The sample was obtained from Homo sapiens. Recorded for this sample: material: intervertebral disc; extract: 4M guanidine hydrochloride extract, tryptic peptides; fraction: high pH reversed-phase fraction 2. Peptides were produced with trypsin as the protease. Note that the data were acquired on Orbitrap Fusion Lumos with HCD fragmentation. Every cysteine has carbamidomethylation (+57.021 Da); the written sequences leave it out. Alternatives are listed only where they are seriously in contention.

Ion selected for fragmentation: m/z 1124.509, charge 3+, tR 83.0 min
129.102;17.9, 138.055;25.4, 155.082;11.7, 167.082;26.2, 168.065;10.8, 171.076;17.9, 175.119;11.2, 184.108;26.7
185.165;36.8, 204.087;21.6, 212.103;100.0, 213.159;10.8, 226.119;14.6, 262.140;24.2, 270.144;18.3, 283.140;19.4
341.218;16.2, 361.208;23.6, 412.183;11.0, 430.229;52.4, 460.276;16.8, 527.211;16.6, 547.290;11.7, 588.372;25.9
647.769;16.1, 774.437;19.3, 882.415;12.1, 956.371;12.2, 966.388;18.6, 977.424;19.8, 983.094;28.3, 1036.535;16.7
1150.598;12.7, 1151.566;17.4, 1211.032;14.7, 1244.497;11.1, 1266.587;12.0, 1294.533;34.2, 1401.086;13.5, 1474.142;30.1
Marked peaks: {"262.140": "y2 +DK", "361.208": "y3 +V", "460.276": "y4 +V", "588.372": "y5 +K", "774.437": "y7 +AD", "1036.535": "y9 +FD", "1151.566": "y10 +D", "1266.587": "y11 +D", "213.159": "b2 +LV", "129.102": "y1-H2O", "1211.032": "y22-H2O(2+)", "1474.142": "y27-H2O(2+)", "185.165": "a2", "283.140": "internal PGQ", "412.183": "internal PGQE", "527.211": "internal PGQED"}
Sequence: LVPN[Ammonia-loss]PGQEDADRDGVGDVCQDDFDADKVVDK, probability 0.15 or LVPNPGQ[Ammonia-loss]EDADRDGVGDVCQDDFDADKVVDK, probability 0.10 or LVPNPGQEDADRDGVGDVCQ[Ammonia-loss]DDFDADKVVDK, probability 0.10 or something else, probability 0.65
Positional isomers that this scan does not fully resolve.
Precursor neutral mass: 3370.505 Da